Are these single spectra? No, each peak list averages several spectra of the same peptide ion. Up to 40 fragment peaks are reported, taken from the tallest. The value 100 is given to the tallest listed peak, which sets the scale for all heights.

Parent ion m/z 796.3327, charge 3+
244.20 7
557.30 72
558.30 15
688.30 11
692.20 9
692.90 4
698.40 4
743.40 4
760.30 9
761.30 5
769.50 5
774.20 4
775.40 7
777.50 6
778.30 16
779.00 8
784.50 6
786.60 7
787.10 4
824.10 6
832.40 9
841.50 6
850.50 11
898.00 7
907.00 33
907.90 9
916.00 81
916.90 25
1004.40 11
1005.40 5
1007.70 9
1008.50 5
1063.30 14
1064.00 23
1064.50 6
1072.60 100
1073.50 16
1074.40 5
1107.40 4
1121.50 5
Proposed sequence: DSAQKDDMIFEDC[Carbamidomethyl]GSMPSEPK (prob. 99%)
Modified residues: carbamidomethylation on C13
Molecular formula: C97H151N25O39S3
Explained intensity: 75%
Cleavages seen: 10 of 20
Protein match: Sodium/potassium-transporting ATPase subunit beta-1 (Atp1b1, P07340)
Residues: 114-134
Taxon: Rattus norvegicus
Labelled peaks:
| m/z | ion |
|---|---|
| 1072.60 | b(19) 2+ |
| 916.00 | b(16) 2+ |
| 557.30 | y(5) |
| 907.00 | b(16)-H2O 2+ |
| 778.30 | b(13) 2+ |
| 558.30 | y(5) isotope |
| 1063.30 | b(19)-H2O 2+ |
| 1004.40 | b(9) |
| 850.50 | b(15) 2+ |
| 688.30 | y(6) |
| 832.40 | y(8) |
| 692.20 | y(12) 2+ |
| 1007.70 | b(18) 2+ |
| 760.30 | b(7) |
| 775.40 | y(7) |
| 244.20 | y(2) |
| 841.50 | b(15)-H2O 2+ |
| 769.50 | b(13)-H2O 2+ |
| 1005.40 | b(9) isotope |
| 761.30 | b(7) isotope |
| 698.40 | b(12) 2+ |
| 1107.40 | y(10) |

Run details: Sample from Rattus norvegicus. Fragmentation = CID. Fragments were measured at unit resolution, so match them within 0.5 m/z.